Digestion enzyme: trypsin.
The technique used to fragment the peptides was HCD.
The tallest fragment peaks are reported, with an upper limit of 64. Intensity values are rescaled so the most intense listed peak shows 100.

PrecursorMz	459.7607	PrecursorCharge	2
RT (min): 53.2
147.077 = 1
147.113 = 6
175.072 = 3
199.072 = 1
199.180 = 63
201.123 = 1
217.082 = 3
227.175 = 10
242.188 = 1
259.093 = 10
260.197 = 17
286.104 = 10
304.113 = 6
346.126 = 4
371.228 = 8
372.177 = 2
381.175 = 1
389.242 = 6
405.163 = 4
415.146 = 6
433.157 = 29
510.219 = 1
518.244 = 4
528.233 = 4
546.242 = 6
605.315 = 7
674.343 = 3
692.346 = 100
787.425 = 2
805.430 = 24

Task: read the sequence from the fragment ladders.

The precursor appears at m/z 459.7607 with charge 2+; its neutral mass is 917.507 Da.

Start at 19.018 (water plus a proton) and follow the y series from the C-terminus:
y1 147.113: +128.095 = K
y2 260.197: +113.084 = L/I
y3 389.242: +129.045 = E
y5 605.315: +216.073 = a gap that could be D + T, or E + S
y6 692.346: +87.031 = S
y7 805.430: +113.084 = L/I
How far from the last y ion to MH+? 113.08 = L/I

From these steps alone: LLS[216.073]ELK. Mass does not tell L from I, so L stands for either.

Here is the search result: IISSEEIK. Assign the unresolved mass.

- SE: calculated 216.075, observed 216.073
The peptide's calculated mass is 917.507 Da.

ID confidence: very strong
Peak labels:
147.077 → internal-SS-CO
147.113 → y_1
175.072 → internal-SS
199.072 → internal-SE-H2O
199.180 → a_2
201.123 → internal-IS
217.082 → internal-SE
227.175 → b_2
242.188 → y_2-H2O
259.093 → internal-EE
260.197 → y_2
286.104 → internal-SSE-H2O
304.113 → internal-SSE
346.126 → internal-SEE
371.228 → y_3-H2O
372.177 → internal-EEI
389.242 → y_3
433.157 → internal-SSEE
605.315 → y_5
692.346 → y_6
787.425 → y_7-H2O
805.430 → y_7